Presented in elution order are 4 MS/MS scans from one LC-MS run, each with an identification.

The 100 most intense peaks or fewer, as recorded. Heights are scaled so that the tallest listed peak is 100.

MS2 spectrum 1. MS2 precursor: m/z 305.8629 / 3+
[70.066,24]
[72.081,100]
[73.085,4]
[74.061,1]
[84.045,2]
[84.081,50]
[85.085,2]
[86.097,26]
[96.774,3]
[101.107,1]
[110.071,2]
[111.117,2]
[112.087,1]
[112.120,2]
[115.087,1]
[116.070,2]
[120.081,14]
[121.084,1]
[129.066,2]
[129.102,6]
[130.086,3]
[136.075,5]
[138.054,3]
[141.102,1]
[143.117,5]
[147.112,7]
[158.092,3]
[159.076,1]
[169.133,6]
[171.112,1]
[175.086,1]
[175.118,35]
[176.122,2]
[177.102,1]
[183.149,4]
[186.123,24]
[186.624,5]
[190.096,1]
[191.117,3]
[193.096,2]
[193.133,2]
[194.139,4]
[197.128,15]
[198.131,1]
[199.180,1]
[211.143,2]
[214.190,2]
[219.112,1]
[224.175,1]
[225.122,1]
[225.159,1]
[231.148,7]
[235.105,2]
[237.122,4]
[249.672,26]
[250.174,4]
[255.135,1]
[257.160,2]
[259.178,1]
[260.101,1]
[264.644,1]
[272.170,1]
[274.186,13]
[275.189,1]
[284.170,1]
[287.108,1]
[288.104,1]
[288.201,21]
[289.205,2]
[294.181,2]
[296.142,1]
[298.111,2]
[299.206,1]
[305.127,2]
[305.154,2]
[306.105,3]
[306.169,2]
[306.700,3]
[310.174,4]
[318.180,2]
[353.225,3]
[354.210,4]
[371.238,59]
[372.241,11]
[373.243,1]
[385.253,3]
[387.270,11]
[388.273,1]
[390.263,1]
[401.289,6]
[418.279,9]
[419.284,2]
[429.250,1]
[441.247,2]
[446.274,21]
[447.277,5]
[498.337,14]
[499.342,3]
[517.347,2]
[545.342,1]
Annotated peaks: 70.066: imm. P, 72.081: imm. V, 73.085: imm. V iso1, 84.081: imm. K-17, 85.085: imm. K-17 iso1, 86.097: imm. L/I, 101.107: a1, 112.087: imm. R-17, 120.081: imm. F, 121.084: imm. F iso1, 141.102: b3-18^2+, 143.117: internal LG-28, 158.092: y1-17, 169.133: internal VP-28, 171.112: internal LG, 175.118: y1, 176.122: y1 iso1, 186.123: y3^2+, 186.624: y3^2+ iso1, 197.128: internal VP, 198.131: internal VP iso1, 214.190: a2, 224.175: b2-18, 225.159: b2-17, 257.160: y2-17, 274.186: y2, 275.189: y2 iso1, 299.206: b3, 318.180: internal LGF, 353.225: y3-18, 354.210: y3-17, 371.238: y3, 372.241: y3 iso1, 373.243: y3 iso2, 418.279: a4, 419.284: a4 iso1, 429.250: b4-17, 446.274: b4, 447.277: b4 iso1, 517.347: a5, 545.342: b5
Match: KLGFVPVR (99%)

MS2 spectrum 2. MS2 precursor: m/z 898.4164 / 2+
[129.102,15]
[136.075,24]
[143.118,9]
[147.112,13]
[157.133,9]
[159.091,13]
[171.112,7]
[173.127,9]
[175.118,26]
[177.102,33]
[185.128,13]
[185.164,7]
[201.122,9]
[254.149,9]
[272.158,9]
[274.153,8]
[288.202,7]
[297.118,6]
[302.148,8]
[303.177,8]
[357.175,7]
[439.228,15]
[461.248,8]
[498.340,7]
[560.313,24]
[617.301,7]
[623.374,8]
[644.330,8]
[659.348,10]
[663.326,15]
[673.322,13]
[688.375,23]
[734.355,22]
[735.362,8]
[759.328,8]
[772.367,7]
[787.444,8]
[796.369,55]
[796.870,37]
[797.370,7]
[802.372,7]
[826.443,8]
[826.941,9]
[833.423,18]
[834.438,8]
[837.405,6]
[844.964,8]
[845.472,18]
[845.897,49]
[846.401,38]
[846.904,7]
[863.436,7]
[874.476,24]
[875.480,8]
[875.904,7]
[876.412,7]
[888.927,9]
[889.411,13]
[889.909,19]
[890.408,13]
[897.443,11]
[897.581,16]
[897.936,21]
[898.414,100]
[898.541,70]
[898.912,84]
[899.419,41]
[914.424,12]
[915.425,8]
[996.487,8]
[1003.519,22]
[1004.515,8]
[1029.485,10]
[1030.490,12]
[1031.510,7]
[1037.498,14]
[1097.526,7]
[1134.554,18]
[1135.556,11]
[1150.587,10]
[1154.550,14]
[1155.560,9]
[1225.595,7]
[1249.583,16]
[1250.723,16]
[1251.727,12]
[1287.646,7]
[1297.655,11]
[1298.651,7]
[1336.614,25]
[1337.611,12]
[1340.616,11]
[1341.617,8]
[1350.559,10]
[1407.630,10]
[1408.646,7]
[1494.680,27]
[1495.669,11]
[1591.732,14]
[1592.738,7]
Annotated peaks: 129.102: y1-18, 136.075: imm. Y, 147.112: y1, 159.091: imm. W, 644.330: y10^2+, 759.328: b6, 889.411: p-18^2+, 889.909: p-17^2+, 890.408: p-17^2+ iso1, 898.414: p^2+, 898.912: p^2+ iso1, 899.419: p^2+ iso2, 1037.498: y8, 1150.587: y9, 1287.646: y10, 1350.559: b11
Match: DEYTHLNYGQEWLK (90%)

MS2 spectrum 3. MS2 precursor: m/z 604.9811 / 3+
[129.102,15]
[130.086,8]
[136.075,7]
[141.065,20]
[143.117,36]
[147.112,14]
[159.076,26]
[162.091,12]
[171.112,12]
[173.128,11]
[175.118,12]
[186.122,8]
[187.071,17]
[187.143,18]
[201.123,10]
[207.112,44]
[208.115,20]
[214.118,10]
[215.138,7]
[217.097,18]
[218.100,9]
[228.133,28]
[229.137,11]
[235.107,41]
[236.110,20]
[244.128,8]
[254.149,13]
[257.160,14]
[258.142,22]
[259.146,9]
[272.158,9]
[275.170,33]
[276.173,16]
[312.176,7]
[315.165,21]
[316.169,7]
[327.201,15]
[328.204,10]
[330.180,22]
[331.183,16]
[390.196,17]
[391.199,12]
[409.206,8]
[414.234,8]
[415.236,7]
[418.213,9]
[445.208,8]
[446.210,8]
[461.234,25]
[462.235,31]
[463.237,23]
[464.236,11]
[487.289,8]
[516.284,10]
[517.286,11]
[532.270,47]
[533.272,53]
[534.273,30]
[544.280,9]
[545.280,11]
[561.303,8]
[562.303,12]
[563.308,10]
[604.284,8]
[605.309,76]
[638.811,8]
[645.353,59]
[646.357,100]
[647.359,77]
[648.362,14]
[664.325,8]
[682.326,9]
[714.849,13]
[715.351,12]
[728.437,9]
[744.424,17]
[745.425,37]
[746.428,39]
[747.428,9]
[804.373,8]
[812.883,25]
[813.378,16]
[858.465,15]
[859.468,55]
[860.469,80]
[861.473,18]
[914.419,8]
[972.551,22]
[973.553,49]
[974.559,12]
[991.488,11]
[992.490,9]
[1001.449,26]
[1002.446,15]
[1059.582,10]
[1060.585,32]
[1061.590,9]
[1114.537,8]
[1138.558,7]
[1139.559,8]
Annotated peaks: 143.117: a2, 171.112: b2, 175.118: y1, 254.149: b3-18, 272.158: b3, 312.176: y2, 664.325: y12^2+, 714.849: y13^2+, 715.351: y13^2+ iso1, 914.419: y7, 1001.449: y8, 1002.446: y8 iso1, 1114.537: y9
Match: GITITAAAISTSWNNHR (90%)

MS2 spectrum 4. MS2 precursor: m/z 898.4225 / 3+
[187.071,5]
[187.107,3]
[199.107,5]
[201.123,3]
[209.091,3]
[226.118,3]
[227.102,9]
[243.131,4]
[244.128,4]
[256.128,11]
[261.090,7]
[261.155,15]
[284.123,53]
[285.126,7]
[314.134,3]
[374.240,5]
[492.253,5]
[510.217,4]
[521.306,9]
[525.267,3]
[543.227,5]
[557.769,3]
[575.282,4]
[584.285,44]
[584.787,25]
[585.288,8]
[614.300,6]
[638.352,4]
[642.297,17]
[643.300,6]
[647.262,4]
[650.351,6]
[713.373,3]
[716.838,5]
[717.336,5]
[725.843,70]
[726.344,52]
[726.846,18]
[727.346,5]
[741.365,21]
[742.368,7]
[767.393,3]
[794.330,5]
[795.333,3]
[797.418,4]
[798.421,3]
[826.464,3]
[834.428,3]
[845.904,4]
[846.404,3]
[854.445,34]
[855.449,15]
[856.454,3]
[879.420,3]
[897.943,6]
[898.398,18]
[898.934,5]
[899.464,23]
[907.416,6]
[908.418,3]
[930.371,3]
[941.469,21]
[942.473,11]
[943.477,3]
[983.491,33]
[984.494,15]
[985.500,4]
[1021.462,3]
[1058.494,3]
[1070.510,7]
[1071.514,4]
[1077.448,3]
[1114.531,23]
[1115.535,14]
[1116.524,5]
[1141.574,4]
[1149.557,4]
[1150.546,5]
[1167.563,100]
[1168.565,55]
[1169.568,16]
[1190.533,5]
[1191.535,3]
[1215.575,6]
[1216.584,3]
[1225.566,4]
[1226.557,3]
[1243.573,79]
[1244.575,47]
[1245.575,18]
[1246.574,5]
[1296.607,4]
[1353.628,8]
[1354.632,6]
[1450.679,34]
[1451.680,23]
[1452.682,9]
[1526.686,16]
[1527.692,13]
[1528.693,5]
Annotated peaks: 187.071: internal GE, 199.107: internal EP-28, 209.091: internal EP-18, 227.102: internal EP, 243.131: internal IE, 244.128: y2-17, 261.090: internal EM, 261.155: y2, 284.123: internal EPG, 285.126: internal EPG iso1, 314.134: internal PES, 374.240: y3, 492.253: b9^2+, 510.217: internal PGEPE, 521.306: y4, 543.227: b5, 557.769: b10^2+, 575.282: y10-18^2+, 584.285: y10^2+, 584.787: y10^2+ iso1, 585.288: y10^2+ iso2, 614.300: a6, 642.297: b6, 643.300: b6 iso1, 647.262: internal PESGFE, 650.351: y5, 713.373: a7, 716.838: y13-18^2+, 717.336: y13-17^2+, 725.843: y13^2+, 726.344: y13^2+ iso1, 726.846: y13^2+ iso2, 727.346: y13^2+ iso3, 741.365: b7, 742.368: b7 iso1, 797.418: y6, 798.421: y6 iso1, 854.445: b8, 855.449: b8 iso1, 856.454: b8 iso2, 941.469: y8, 942.473: y8 iso1, 943.477: y8 iso2, 983.491: b9, 984.494: b9 iso1, 985.500: b9 iso2, 1070.510: y9, 1071.514: y9 iso1, 1114.531: b10, 1115.535: b10 iso1, 1149.557: y10-18, 1150.546: y10-17, 1167.563: y10, 1168.565: y10 iso1, 1169.568: y10 iso2, 1215.575: a11, 1216.584: a11 iso1, 1225.566: b11-18, 1243.573: b11, 1244.575: b11 iso1, 1245.575: b11 iso2, 1246.574: b11 iso3, 1296.607: y11, 1353.628: y12, 1354.632: y12 iso1, 1450.679: y13, 1451.680: y13 iso1, 1452.682: y13 iso2, 1526.686: b14, 1527.692: b14 iso1, 1528.693: b14 iso2
Match: GQYGHVVIEMEPGEPESGFEFINK (99%)

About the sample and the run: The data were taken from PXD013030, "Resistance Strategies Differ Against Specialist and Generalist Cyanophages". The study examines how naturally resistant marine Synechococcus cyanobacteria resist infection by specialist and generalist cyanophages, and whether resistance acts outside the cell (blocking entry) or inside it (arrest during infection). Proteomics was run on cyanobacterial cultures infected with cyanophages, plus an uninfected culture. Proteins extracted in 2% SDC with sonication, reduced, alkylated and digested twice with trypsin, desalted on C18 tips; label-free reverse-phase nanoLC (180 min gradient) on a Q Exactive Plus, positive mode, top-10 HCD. Sample details: organism: Synechococcus; treatment: cyanophage infection. The peptides come from proteins digested with trypsin. Fragmented using HCD.